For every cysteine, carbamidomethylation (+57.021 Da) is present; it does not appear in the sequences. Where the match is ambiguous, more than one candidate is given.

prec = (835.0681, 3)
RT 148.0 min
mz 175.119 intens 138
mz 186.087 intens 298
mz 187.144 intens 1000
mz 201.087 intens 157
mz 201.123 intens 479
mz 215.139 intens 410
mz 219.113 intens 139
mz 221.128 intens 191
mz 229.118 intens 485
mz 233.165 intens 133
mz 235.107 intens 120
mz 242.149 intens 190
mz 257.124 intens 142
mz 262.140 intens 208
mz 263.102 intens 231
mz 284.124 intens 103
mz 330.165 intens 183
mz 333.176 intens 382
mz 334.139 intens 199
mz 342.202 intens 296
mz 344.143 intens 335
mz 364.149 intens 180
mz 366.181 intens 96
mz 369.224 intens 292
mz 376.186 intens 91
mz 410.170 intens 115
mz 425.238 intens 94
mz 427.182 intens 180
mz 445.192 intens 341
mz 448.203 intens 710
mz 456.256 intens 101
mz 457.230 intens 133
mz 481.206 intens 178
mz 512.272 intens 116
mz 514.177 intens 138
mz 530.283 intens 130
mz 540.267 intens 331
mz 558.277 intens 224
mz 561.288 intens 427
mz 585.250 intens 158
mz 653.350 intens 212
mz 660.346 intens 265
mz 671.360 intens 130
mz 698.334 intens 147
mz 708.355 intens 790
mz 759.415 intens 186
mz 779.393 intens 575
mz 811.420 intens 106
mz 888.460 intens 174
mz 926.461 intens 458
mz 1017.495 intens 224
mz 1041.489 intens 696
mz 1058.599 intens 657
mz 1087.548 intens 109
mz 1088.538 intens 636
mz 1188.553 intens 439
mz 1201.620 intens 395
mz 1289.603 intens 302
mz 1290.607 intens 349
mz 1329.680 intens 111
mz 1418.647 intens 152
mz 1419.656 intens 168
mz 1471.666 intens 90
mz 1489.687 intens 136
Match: TLDDLLSAGQAETFDFAFIDADK
Est. probability: 0.99
Other candidates: n/a
Chemical formula: C112H167N25O40; Theoretical neutral mass: 2502.1802 Da; Explained intensity: 74%; Precursor neutral mass: 2502.182 Da
Annotation:
a2	187.144
y6	708.355
y4	448.203
y9	1041.489
y7	779.393
internal-LD	229.118
internal-LS	201.123
y8	926.461
y10	1188.553
y5	561.288
b2	215.139
y3	333.176
y11 iso1	1290.607
b4	445.192
internal-LDD	344.143
b5-H2O	540.267
y11	1289.603
internal-GQ	186.087
internal-DLL	342.202
internal-FD	263.102
b5	558.277
b6-H2O	653.350
y2	262.140
internal-DFA	334.139
b3	330.165
b4-H2O	427.182
internal-TFD	364.149
internal-FDFA	481.206
y12 iso1	1419.656
internal-AE	201.087
y12	1418.647
internal-AGQ	257.124
internal-FA	219.113
y13	1489.687
internal-LDDL	457.230
a5	530.283
b6	671.360
internal-FD-CO	235.107
internal-FDF	410.170
b8-H2O	811.420
internal-FAF	366.181
internal-FID	376.186
y13-H2O	1471.666

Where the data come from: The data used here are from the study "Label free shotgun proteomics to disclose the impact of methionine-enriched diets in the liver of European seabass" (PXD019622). The sample analysed here came from Dicentrarchus labrax. Digestion of the proteins employed trypsin. Mass spectrometer used: Q Exactive.